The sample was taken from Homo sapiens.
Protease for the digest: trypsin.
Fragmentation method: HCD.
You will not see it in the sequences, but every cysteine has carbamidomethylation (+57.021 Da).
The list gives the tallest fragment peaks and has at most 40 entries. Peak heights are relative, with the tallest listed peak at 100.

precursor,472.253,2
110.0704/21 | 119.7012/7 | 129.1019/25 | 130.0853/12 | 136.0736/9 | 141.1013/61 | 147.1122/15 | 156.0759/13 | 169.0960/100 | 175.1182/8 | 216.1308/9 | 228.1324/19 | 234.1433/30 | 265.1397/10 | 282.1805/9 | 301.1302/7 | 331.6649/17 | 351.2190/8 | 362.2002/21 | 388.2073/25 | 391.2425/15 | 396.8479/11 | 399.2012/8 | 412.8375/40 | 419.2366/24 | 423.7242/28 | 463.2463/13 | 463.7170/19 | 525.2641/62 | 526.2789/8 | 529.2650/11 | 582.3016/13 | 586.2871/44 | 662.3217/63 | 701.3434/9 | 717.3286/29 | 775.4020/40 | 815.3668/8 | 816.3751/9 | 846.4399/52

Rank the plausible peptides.
1. PALHYQSK	0.99

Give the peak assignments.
[(110.0704, "imm H"), (129.1019, "y(1)-H2O"), (130.0853, "y(1)-NH3"), (136.0736, "imm Y"), (141.1013, "a(2)"), (147.1122, "y(1)"), (169.0960, "b(2)"), (216.1308, "y(2)-H2O"), (234.1433, "y(2)"), (282.1805, "b(3)"), (301.1302, "int(HY)"), (331.6649, "y(5)++"), (362.2002, "y(3)"), (388.2073, "y(6)++"), (391.2425, "a(4)"), (399.2012, "b(7)++"), (419.2366, "b(4)"), (423.7242, "y(7)++"), (463.2463, "prec-H2O++"), (525.2641, "y(4)"), (582.3016, "b(5)"), (662.3217, "y(5)"), (775.4020, "y(6)"), (846.4399, "y(7)")]

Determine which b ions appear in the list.
b2, b3, b4, b5 and b7.

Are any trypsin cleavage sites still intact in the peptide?
It has none.